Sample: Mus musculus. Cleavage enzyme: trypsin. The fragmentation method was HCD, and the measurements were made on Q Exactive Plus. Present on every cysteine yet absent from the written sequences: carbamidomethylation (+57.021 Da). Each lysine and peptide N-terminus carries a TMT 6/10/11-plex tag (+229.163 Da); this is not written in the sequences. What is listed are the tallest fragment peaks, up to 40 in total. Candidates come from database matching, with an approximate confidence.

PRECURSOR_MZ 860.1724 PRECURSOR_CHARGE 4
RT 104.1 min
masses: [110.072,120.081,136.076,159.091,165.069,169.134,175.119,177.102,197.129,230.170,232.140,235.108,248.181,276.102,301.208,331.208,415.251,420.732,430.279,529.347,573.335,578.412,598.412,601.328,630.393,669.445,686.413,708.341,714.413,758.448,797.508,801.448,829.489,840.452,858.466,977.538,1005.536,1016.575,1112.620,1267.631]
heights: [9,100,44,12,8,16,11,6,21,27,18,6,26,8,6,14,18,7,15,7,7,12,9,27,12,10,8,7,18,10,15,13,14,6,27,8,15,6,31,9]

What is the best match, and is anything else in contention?
GQWLSGFFDYGSFSEIM[Oxidation]QPWAQTVVVGR
Confidence: 0.99

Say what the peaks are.
120.081 immonium F
136.076 immonium Y
159.091 immonium W
175.119 y1
230.170 tag ion
232.140 y2
235.108 int SF
276.102 int M[Oxidation]Q
331.208 y3
415.251 b2
430.279 y4
529.347 y5
573.335 a3
601.328 b3
630.393 y6
686.413 a4
714.413 b4
758.448 y7
801.448 b5
829.489 y8
840.452 b6-H2O
858.466 b6
977.538 a7
1005.536 b7
1112.620 y10
1267.631 b9

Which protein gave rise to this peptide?
Acetyl-CoA carboxylase 1 (Acaca, Q5SWU9), residues 1947 to 1974.

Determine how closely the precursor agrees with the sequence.
The m/z should be 860.1761 in theory, so the error is -4.3 ppm.

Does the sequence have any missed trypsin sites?
No missed cleavages.